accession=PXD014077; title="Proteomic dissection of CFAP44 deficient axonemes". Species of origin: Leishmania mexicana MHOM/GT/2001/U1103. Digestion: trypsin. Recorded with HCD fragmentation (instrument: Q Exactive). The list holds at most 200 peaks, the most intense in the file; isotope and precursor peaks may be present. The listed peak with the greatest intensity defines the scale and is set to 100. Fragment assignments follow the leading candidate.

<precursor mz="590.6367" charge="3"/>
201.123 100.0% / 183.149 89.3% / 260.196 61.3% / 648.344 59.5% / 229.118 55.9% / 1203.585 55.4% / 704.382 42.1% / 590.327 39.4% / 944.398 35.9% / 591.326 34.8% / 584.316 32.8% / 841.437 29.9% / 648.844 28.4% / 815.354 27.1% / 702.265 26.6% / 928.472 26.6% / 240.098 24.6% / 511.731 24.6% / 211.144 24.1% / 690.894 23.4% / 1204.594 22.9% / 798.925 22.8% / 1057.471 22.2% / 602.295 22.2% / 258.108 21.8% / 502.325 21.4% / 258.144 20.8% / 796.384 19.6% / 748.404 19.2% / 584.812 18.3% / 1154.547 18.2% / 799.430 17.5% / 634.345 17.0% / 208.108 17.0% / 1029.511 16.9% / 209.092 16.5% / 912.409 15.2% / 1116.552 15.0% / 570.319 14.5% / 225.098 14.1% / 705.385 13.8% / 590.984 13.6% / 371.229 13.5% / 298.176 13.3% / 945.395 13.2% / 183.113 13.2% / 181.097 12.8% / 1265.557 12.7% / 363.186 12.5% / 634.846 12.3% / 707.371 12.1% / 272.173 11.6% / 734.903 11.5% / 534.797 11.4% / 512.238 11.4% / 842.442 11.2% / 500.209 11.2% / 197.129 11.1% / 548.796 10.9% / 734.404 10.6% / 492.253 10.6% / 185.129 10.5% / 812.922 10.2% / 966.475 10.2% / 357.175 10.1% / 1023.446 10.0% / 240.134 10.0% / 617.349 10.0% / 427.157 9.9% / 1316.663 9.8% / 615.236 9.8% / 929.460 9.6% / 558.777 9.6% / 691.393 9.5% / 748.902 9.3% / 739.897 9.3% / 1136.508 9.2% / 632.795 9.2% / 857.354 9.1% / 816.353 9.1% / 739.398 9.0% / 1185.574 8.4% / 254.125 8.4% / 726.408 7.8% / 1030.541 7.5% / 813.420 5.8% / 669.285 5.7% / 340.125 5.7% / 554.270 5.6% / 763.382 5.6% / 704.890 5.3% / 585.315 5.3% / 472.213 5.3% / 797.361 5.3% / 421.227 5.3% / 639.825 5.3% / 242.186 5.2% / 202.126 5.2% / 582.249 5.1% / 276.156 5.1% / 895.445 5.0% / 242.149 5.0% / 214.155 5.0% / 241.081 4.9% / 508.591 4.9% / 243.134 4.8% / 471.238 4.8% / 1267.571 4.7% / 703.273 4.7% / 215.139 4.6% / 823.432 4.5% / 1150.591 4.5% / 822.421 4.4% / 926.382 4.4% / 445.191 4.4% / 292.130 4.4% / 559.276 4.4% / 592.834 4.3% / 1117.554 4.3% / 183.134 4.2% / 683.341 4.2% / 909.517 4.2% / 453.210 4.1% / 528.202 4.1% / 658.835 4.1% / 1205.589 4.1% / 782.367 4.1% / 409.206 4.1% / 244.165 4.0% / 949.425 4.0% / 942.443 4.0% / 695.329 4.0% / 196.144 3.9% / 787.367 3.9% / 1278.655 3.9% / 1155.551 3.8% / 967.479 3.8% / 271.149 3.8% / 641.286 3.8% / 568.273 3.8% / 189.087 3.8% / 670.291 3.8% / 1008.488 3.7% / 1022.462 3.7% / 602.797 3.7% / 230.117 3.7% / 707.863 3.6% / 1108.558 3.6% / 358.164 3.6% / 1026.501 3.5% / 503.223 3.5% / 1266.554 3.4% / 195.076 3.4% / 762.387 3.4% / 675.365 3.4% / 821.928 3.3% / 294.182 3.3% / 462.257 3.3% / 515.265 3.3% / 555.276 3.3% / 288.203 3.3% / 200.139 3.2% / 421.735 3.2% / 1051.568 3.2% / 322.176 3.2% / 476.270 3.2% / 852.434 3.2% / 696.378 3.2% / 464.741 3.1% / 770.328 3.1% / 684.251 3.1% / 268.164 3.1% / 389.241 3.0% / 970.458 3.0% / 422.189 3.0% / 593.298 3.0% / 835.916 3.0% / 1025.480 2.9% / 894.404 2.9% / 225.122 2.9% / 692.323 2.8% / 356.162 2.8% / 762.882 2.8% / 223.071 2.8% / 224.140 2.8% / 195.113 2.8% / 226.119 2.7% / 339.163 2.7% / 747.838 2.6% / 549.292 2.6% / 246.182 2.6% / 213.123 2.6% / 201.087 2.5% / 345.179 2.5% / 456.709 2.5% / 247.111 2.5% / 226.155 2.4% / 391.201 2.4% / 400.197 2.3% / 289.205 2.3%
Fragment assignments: 201.12 is a2+, 202.13 is a2+ isotope, 229.12 is b2+, 242.19 is y2-H2O+, 260.20 is y2+, 298.18 is int PIS, 339.16 is b3-H2O+, 340.13 is int HSD, 357.18 is b3+, 371.23 is y3-H2O+, 389.24 is y3+, 421.23 is y7++, 427.16 is int SHSD, 445.19 is int SDIE, 453.21 is int HSDI, 464.74 is y8++, 502.33 is y4+, 515.27 is y9++, 558.78 is y10++, 559.28 is y10++ isotope, 568.27 is b11-H2O++, 593.30 is y11-H2O++, 602.30 is y11++, 602.80 is y11++ isotope, 617.35 is y5+, 658.84 is y12++, 704.38 is y6+, 705.39 is y6+ isotope, 707.37 is y13++, 762.39 is y14-H2O++, 762.88 is y14-H2O++ isotope, 823.43 is y7-H2O+, 835.92 is y15++, 841.44 is y7+, 842.44 is y7+ isotope, 928.47 is y8+, 929.46 is b9+, 1029.51 is y9+, 1116.55 is y10+, 1117.55 is y10+ isotope, 1136.51 is b11-NH3+, 1185.57 is y11-H2O+, 1203.59 is y11+, 1204.59 is y11+ isotope, 1205.59 is y11+ 2nd isotope, 1316.66 is y12+
Assignment: VEQPISSTSHSDIELK
Conf.: 99%
Modifications: none | Matched intensity: 33% | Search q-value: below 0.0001 | Organism: Leishmania mexicana | Measured neutral mass: 1768.888 Da | Residues the ladder does not order: L15-K16
Probable co-eluting peptide: NREALRENLAQLSEK, 3+, precursor 590.99. Ions: 271.15 is b2+, 276.16 is y2+, 363.19 is y3+, 476.27 is y4+, 584.32 is b5+, 675.37 is y6+